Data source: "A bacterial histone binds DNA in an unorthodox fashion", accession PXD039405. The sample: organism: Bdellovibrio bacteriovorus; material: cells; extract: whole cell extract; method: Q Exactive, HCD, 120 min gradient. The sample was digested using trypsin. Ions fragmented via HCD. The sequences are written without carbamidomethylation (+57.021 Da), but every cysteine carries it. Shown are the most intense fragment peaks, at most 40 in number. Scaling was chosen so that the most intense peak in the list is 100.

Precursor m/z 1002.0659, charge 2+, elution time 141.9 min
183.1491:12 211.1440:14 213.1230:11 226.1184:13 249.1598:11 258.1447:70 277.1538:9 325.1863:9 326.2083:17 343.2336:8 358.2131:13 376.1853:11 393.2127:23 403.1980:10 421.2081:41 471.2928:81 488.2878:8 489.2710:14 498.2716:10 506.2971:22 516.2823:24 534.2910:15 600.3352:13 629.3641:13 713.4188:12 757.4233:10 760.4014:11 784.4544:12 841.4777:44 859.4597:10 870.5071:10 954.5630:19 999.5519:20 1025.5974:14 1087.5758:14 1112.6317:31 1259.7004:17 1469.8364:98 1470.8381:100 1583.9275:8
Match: SGLYLPLFSAIGALEPQVK 99%
Bond coverage: 12 of 18 | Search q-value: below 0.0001 | From protein: Lytic murein transglycosylase (B9G79_12350, A0A1Z3NA02) | Protein positions: 541-559 | Organism: Bdellovibrio bacteriovorus | Order not fixed by the main ion series: S1-L3, P6-L7, P16-K19
Peak assignments: int LP-28 = 183.1491 | int LP = 211.1440 | int PQ = 226.1184 | int LY-28 = 249.1598 | b3 = 258.1447 | int LY = 277.1538 | int PQV = 325.1863 | int PLF = 358.2131 | a4 = 393.2127 | b4-18 = 403.1980 | b4 = 421.2081 | y4 = 471.2928 | a5 = 506.2971 | b5-18 = 516.2823 | b5 = 534.2910 | y5 = 600.3352 | int PLFSAI = 629.3641 | y6 = 713.4188 | y7 = 784.4544 | y8 = 841.4777 | y9 = 954.5630 | y10 = 1025.5974 | y11 = 1112.6317 | y12 = 1259.7004 | y14 = 1469.8364 | y14+i = 1470.8381